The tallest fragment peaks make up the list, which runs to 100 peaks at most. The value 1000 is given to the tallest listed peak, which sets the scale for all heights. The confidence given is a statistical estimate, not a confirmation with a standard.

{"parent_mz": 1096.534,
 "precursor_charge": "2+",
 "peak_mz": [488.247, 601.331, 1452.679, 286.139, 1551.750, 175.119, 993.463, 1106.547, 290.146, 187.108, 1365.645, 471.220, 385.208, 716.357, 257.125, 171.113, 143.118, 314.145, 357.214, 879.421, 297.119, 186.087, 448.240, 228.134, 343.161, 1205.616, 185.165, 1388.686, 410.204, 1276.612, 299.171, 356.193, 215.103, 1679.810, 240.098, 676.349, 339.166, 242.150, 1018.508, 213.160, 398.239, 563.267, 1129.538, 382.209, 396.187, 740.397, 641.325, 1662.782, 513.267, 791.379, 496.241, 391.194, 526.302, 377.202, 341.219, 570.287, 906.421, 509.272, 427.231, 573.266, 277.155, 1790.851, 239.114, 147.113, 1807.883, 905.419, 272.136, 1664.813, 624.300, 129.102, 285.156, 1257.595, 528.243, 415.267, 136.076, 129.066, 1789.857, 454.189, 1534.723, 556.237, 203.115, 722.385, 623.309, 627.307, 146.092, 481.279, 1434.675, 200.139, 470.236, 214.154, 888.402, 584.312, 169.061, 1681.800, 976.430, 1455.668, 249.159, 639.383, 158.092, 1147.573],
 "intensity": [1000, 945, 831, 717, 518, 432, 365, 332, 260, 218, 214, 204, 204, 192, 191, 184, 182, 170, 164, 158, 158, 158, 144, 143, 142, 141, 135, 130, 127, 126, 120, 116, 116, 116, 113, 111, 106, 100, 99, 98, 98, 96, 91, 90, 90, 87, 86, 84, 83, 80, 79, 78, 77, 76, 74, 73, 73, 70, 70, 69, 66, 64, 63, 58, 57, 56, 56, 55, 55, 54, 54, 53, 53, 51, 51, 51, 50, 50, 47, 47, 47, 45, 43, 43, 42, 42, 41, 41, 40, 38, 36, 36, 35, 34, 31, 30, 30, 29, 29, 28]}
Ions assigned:
ion	m/z
y4	488.247
y5	601.331
y12	1452.679
b3	286.139
y13	1551.750
y1	175.119
y8	993.463
y9	1106.547
y2	290.146
internal-VS	187.108
y11	1365.645
y4-NH3	471.220
b4	385.208
y6	716.357
internal-QQ	257.125
b2	171.113
a2	143.118
a4	357.214
y7	879.421
internal-VQ	228.134
internal-DVQ	343.161
y10	1205.616
internal-VI-CO	185.165
internal-VQQ	356.193
internal-DV	215.103
y14	1679.810
internal-VI	213.160
b7	740.397
b6	641.325
y14-NH3	1662.782
b5	513.267
b5-NH3	496.241
y3	391.194
y15-NH3	1790.851
y2-H2O	272.136
b6-NH3	624.300
imm(Y)	136.076
y15-H2O	1789.857
y13-NH3	1534.723
b7-H2O	722.385
b6-H2O	623.309
y12-H2O	1434.675
internal-VQ-CO	200.139
y4-H2O	470.236
y8-NH3	976.430
y1-NH3	158.092
Top hit: GIDVQQVSC[Carbamidomethyl]VINYDLPTN[Deamidated]R
Probability: 99%
Intensity explained: 70% | Bond coverage: 17 of 18 | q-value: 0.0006 | Neutral mass: 2191.053 Da

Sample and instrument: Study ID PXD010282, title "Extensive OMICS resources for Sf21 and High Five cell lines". Species listed for the study: Spodoptera frugiperda and Trichoplusia ni. Sample details: strain: Sf21; material: cells; extract: tryptic peptides, high pH reversed-phase prefractionated; method: MaxQuant Andromeda peak list, HCD FTMS. The peptides come from proteins digested with trypsin. Peaks come from MaxQuant's processed lists, in which most multiply charged fragments are given as 1+.